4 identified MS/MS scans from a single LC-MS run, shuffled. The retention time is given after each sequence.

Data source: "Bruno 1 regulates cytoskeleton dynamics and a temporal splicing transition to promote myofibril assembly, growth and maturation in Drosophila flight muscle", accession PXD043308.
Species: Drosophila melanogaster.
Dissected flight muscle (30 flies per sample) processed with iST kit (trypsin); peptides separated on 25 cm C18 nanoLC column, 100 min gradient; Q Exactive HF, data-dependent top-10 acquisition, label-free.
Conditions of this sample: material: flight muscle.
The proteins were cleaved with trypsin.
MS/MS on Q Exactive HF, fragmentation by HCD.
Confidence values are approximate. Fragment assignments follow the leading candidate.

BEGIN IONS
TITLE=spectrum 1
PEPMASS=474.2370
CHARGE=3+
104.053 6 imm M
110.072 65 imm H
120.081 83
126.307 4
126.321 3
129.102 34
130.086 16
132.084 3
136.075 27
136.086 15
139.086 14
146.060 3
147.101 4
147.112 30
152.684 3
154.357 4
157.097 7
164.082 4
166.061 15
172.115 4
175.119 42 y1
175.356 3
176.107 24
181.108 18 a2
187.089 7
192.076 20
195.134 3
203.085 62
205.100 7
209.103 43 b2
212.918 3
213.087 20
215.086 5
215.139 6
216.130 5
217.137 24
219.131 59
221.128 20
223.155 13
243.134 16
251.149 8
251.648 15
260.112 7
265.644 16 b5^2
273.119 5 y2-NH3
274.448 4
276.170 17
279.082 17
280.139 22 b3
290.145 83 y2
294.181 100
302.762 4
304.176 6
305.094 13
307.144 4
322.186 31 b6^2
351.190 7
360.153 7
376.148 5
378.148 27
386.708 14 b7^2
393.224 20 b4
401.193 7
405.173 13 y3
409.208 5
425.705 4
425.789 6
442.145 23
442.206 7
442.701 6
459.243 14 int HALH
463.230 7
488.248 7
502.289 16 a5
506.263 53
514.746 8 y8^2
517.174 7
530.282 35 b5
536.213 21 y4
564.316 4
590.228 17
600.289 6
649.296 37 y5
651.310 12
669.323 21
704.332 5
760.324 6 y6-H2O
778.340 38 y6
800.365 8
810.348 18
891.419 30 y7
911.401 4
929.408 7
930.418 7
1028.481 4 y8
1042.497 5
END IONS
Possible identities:
#1 AHALHIELMDDR	99%
Probable co-eluting peptide: M[Oxidation]MYPDFK [z=2] - y1 147.112, b2 279.082, y2 294.181, y3 409.208, b3 442.145, y4 506.263, y5 669.323, y6 800.365
RT (min): 44.0

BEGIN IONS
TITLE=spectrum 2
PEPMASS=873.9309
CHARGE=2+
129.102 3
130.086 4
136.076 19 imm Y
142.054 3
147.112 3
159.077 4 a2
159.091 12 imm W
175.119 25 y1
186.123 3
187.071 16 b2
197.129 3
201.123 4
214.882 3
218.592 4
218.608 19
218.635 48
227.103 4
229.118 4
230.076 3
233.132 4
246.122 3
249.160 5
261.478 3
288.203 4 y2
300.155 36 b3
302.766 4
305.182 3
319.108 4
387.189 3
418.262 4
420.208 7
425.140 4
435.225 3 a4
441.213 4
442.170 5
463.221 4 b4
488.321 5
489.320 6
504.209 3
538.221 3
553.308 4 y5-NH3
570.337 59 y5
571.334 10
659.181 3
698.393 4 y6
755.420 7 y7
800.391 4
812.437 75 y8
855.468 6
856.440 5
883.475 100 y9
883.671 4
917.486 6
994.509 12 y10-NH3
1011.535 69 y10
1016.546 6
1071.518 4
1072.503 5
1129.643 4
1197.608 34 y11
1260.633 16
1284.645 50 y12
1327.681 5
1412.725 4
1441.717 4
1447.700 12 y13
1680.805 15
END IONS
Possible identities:
#1 GELYSWQAGGQPNAIR	99%
RT (min): 51.8

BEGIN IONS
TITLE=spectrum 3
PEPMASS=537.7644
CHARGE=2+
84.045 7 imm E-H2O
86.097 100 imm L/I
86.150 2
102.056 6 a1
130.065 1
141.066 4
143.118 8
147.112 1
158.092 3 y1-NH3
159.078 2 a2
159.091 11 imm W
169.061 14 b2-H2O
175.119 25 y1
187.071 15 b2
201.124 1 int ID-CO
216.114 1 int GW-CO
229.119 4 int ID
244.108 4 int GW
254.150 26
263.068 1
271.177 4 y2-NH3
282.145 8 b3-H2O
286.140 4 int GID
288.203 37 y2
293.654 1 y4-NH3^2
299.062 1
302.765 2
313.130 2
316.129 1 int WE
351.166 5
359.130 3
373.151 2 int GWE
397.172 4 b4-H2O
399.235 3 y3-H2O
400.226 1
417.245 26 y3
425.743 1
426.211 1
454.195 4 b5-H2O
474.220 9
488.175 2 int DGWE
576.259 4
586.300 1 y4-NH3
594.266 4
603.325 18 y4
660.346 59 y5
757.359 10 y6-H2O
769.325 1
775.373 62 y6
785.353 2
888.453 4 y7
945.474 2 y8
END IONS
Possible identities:
#1 EGIDGWEIR	99%
RT (min): 54.1

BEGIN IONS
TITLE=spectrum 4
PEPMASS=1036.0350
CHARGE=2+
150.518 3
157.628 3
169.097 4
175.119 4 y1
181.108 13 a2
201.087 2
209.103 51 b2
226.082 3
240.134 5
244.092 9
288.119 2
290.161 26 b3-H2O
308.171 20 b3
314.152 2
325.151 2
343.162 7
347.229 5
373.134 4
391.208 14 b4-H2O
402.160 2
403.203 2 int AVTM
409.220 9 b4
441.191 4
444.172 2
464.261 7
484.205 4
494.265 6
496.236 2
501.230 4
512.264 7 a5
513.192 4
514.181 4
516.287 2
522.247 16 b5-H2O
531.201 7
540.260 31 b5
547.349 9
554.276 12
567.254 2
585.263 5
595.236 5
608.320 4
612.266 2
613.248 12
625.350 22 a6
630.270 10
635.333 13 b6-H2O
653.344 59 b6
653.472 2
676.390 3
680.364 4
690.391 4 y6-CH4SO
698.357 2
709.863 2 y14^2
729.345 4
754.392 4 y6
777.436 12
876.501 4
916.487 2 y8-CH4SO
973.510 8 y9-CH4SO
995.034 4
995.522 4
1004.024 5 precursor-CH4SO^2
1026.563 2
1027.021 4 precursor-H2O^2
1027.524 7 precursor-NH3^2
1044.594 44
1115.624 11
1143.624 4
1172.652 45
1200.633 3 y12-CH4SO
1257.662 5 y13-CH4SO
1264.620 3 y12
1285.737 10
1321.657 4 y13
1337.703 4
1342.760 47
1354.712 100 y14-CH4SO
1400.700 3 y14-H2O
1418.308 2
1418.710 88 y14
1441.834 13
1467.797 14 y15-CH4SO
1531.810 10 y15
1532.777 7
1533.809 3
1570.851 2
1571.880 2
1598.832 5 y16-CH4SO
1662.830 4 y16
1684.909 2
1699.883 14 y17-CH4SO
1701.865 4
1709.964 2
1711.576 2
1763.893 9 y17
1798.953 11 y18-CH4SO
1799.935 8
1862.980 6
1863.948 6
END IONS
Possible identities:
#1 HAVTMLPGGGIGPELM[Oxidation]GYVR	90%
RT (min): 60.3